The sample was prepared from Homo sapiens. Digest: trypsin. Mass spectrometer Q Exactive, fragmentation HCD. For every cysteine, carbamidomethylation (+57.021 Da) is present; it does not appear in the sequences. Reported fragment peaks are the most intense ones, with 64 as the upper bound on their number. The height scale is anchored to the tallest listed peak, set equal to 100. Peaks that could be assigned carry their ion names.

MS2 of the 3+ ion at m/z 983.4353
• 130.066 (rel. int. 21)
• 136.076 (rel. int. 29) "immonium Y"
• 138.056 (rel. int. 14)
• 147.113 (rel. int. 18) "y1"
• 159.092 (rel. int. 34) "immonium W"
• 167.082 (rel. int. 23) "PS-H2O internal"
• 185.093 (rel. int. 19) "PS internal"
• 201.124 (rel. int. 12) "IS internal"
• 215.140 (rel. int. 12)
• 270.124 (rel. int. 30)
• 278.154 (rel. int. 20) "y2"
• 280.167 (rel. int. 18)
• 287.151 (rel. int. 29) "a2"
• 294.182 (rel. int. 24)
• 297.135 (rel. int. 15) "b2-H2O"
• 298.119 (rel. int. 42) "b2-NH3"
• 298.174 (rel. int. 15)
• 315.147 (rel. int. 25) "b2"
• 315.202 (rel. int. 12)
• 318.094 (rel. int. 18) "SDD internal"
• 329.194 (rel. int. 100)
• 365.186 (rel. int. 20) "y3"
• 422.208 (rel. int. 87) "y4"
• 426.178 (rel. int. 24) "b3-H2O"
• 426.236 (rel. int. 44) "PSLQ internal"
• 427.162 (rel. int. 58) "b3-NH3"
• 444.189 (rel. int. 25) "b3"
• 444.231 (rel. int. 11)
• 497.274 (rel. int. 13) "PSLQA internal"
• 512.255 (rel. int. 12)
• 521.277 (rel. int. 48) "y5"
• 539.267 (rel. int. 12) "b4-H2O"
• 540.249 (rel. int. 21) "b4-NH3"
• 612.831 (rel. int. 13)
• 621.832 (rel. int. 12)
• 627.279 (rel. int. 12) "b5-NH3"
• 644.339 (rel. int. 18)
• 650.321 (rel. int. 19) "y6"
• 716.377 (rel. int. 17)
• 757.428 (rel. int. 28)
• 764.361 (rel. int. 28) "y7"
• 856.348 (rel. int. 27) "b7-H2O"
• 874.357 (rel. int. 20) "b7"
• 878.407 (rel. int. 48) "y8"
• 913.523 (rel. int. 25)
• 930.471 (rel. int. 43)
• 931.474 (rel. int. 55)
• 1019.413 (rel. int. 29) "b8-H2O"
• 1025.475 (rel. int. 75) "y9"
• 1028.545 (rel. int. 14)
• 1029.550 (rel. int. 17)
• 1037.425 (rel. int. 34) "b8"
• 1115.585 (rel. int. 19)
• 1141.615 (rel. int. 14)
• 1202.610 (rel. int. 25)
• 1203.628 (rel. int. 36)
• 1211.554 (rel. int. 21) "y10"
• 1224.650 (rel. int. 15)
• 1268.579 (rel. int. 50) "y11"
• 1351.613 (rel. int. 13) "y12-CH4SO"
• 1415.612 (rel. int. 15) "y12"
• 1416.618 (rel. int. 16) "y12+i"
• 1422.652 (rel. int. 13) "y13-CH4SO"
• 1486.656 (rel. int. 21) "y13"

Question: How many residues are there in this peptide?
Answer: Its length is 25 residues.

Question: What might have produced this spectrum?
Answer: QWEISDDYPSLQAM(+15.99)GWFNNEVGSMK 0.99